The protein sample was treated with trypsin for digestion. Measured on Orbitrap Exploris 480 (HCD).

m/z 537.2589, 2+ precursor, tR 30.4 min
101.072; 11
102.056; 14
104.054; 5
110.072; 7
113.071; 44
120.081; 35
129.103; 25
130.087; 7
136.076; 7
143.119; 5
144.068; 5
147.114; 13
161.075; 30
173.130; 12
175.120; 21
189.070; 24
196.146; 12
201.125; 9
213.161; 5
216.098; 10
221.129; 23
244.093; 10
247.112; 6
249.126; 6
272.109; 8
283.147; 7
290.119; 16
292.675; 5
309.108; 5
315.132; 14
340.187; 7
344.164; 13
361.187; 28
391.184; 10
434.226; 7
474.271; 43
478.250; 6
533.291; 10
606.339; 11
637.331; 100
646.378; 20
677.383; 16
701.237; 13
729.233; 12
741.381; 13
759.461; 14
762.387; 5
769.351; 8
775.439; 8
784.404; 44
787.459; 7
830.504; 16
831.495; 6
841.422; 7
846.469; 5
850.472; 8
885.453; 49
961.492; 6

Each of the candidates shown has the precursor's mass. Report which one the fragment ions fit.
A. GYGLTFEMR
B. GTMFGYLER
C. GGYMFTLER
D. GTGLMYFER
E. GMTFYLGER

Choice E (GMTFYLGER). Ion matches (b and y): 1 for A, 4 for B, 1 for C, 2 for D and 8 for E.

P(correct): 0.99
Annotation: 102.06 [Imm-E] | 104.05 [Imm-M] | 120.08 [Imm-F] | 136.08 [Imm-Y] | 161.08 [a(2)] | 175.12 [y(1)] | 189.07 [b(2)] | 221.13 [internal-TF-CO] | 249.13 [internal-TF] | 272.11 [b(3)-H2O] | 290.12 [b(3)] | 361.19 [y(3)] | 434.23 [y(7)-H2O++] | 474.27 [y(4)] | 637.33 [y(5)] | 784.40 [y(6)] | 885.45 [y(7)]